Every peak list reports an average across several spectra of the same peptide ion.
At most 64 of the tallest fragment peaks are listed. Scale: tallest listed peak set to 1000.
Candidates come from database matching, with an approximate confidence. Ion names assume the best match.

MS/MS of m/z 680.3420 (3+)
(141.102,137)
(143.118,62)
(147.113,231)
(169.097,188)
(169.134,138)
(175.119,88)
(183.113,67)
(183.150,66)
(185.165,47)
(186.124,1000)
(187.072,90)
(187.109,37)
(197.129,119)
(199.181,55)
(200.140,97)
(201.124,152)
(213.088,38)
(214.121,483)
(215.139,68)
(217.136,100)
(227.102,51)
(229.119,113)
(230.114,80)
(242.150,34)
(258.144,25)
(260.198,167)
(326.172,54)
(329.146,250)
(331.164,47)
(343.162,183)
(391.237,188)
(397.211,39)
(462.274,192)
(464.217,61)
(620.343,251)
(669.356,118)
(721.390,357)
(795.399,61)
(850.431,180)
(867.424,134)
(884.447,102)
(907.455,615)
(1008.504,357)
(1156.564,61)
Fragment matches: y1 +K = 147.113, y2 +L = 260.198, y3 +M = 391.237, y4 +A = 462.274, y6 +SA = 620.343, y7 +T = 721.390, y8 +E = 850.431, y9 +G = 907.455, y10 +T = 1008.504, b2 +NV = 214.121, b3 +D = 329.146, b6 +LNL = 669.356, b9 +SGA = 884.447, b8-H2O = 795.399, b9-NH3 = 867.424, a2 = 186.124, internal LS-H2O = 183.113, internal GE = 187.072, internal LS = 201.124, internal DL = 229.119, internal SAA = 230.114, internal LSG = 258.144, internal TSAA = 331.164, internal DLN = 343.162
Call: NVDLNLSGAFTGETSAAMLK
Assignment confidence: 99%
Theoretical neutral mass: 2038.0041 Da | Share of listed intensity explained: 78% | Protein match: Triosephosphate isomerase (tpiA, P0A858) | Species: Escherichia coli

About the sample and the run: Sample: Escherichia coli. Fragmentation | HCD.